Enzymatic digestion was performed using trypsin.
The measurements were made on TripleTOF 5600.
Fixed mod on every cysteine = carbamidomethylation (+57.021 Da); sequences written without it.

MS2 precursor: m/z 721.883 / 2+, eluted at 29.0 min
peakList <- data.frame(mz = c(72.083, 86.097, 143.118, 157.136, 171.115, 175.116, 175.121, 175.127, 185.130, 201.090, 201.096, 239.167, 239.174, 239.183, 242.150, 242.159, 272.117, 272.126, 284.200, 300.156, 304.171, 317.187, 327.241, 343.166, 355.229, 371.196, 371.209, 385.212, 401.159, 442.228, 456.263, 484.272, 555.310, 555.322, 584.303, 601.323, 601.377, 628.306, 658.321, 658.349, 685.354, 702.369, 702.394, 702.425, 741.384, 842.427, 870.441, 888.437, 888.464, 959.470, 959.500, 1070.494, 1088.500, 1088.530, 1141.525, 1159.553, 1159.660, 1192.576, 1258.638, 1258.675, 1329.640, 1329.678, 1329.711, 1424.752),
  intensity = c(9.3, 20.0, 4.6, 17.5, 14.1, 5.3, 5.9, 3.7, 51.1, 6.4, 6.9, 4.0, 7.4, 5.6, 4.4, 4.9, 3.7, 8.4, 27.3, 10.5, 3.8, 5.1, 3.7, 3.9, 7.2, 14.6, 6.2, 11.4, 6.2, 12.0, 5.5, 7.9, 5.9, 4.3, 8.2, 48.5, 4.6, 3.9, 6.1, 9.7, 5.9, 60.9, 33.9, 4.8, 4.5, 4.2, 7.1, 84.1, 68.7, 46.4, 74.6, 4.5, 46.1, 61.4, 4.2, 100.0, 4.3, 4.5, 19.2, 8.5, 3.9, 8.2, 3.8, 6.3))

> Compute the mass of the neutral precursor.
1441.751 Da. Working: subtract the proton mass 1.00728 from the m/z, then multiply by 2.

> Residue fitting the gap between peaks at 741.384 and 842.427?
With a residue mass of 101.048, threonine (T) matches the gap of 101.043.

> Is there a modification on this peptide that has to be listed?
No reportable modification.

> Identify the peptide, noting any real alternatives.
- IAVAEAWTPTVER, high, 99%

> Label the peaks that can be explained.
72.083 Imm-V
86.097 Imm-L/I
157.136 a2
175.121 y1
185.130 b2
242.150 internal-AVA
284.200 b3
300.156 internal-VAE
355.229 b4
385.212 y3-H2O
484.272 b5
555.310 b6
584.303 y5-NH3
601.323 y5
685.354 y6-NH3
702.369 y6
741.384 b7
842.427 b8
870.441 y7-H2O
888.464 y7
959.500 y8
1088.530 y9
1159.553 y10
1258.638 y11
1329.678 y12

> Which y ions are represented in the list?
y1, y5, y6, y7, y8, y9, y10, y11 and y12.

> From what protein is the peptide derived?
Alpha-glucosidase (EC) (SGL43_01335, A0ABM9GT37), residues 280 to 292; it is shared, with other genes numbering 1.

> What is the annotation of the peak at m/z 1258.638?
The signal at m/z 1258.638 corresponds to y11, namely the last 11 residues (VAEAWTPTVER), charge 1+.

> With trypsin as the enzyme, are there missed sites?
None.